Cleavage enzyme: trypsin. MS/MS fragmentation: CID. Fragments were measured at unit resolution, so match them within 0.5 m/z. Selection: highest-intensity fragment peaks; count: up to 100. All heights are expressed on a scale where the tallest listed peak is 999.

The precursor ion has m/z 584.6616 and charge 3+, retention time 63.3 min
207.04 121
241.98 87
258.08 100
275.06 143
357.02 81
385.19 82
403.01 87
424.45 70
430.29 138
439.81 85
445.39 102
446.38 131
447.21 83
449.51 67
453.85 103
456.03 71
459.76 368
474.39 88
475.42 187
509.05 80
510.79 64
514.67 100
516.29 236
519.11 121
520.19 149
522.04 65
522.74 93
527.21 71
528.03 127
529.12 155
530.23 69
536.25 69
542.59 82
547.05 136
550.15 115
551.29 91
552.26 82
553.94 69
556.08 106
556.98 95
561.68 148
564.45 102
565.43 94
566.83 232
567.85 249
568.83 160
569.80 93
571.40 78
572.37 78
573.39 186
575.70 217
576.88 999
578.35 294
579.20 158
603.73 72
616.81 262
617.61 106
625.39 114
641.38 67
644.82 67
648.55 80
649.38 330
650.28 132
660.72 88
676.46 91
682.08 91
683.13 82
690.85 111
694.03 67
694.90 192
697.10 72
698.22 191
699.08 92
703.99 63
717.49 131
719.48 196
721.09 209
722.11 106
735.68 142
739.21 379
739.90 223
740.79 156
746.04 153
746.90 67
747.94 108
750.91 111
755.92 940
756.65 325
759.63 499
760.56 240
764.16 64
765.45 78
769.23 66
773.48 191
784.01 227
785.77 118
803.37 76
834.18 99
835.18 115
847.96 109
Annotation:
  755.92 y13²⁺
  739.21 b13²⁺
  459.76 b8²⁺
  516.29 b9²⁺
  275.06 y2
  625.39 b11²⁺
  682.08 b12²⁺
  474.39 y8²⁺
  803.37 b14²⁺
Proposed peptides:
- LKDVPDHLLAFLDQK | 0.99
Elemental formula: C81H130N20O23
Calculated mass: 1750.9618 Da
Error: +0.7 ppm
Share of listed intensity explained: 16%
Bond coverage: 8 of 14
Observed mass: 1750.963 Da
Residues whose order the peaks leave open: L1-K2, D3-H7, A10-F11